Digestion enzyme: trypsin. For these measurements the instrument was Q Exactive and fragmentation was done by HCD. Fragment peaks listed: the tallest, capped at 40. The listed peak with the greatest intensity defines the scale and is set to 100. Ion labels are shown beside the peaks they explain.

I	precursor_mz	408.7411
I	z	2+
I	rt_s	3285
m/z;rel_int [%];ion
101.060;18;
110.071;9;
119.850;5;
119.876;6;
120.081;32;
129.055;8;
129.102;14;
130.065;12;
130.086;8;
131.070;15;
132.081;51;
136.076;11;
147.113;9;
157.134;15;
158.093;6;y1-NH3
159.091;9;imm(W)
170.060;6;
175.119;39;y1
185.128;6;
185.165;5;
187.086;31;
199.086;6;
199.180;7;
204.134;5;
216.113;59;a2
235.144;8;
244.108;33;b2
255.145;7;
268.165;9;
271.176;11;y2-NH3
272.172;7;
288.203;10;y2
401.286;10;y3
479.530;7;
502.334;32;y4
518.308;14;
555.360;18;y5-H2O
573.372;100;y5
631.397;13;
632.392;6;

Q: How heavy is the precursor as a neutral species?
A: Result 815.468 Da; calc: (m/z − 1.00728) × 2.

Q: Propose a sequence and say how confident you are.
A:
  GWATLLR	0.99